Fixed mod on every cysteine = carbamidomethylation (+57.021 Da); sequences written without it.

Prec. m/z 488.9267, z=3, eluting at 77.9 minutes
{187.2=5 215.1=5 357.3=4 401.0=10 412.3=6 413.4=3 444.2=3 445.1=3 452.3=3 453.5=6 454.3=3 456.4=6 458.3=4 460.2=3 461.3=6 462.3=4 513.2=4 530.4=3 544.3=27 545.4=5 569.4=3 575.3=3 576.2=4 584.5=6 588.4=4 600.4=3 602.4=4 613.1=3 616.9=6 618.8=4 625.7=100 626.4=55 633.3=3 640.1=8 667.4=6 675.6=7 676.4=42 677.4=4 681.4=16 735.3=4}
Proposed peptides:
  ITYFDK(+8.01)NYNLR(+10.01) (very strong, 99%)
Mods: a heavy SILAC label on K6 and a heavy SILAC label on R11
Elemental formula: C55[13C]12H99N11[15N]6O19
Monoisotopic mass: 1463.7528 Da
Error: +3.7 ppm
Explained intensity: 49%
Backbone bonds with an ion: 6 of 10
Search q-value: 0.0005
Taxon: Homo sapiens
Order not fixed by the main ion series: F4-N7, L10-R11
Assignments:
187.2,a2
215.1,b2
412.3,y3
544.3,y8(2+)
575.3,y4
584.5,b9(2+)
625.7,y9(2+)
676.4,y10(2+)

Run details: Organism(s): Homo sapiens. Sample conditions: strain: RPE-1; material: cell lysate; extract: GFP nanotrap immunoprecipitation; silac channels: GFP (light), GFP-SNX3 (medium), GFP-SNX12 (heavy). The protease used was trypsin. Fragment spectra were generated by CID and measured on LTQ Orbitrap Velos. Low-resolution MS/MS; allow 0.5 m/z on fragment masses.